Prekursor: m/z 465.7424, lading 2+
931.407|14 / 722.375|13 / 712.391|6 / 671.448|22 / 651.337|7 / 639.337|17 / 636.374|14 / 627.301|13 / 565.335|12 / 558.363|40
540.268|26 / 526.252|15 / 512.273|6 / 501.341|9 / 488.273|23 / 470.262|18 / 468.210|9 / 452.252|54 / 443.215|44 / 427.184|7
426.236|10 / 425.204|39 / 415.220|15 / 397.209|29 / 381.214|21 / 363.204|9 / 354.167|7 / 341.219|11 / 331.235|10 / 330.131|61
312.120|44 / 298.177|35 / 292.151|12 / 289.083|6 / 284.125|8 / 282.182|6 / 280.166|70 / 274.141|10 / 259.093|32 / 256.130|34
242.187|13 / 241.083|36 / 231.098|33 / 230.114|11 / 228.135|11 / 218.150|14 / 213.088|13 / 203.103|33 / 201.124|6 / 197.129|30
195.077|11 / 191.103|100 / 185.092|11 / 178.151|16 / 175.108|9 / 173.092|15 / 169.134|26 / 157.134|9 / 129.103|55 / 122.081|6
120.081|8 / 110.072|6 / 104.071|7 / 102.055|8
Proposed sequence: EEALPVTTA
Estimated probability: 0.99
Formula: C40H67N9O16
Monoisotopic mass: 929.4706 Da
Mass error: -0.4 ppm
Explained intensity: 59%
Cleavages seen: 6 of 8
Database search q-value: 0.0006
Neutral mass: 929.470 Da
Marked peaks: y(2) 191.103; PVT-H2O internal 280.166; b(3) 330.131; b(4) 443.215; b(3)-H2O 312.120; b(4)-H2O 425.204; b(2)-H2O 241.083; PVT internal 298.177; TT internal 203.103; a(2) 231.098; b(2) 259.093; PV internal 197.129; b(5) 540.268; PV-CO internal 169.134; y(5) 488.273; y(5)-H2O 470.262; b(6) 639.337; y(2)-H2O 173.092; a(4) 415.220; b(7)-H2O 722.375; y(3) 292.151; TT-H2O internal 185.092; y(3)-H2O 274.141; TT-CO internal 175.108; a(1) 102.055; a(5) 512.273; VT internal 201.124; ALP internal 282.182
Probable co-eluting peptide: EELGGILKA (2+, m/z 465.27): y(2) 218.150; y(3) 331.235; y(5) 501.341; y(6) 558.363; y(7) 671.448; b(7) 712.391

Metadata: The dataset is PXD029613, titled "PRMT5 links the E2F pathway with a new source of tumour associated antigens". The sample originates from Homo sapiens. Protease treatment was omitted before the peptides were measured. The experiment used Orbitrap Fusion Lumos as its mass spectrometer.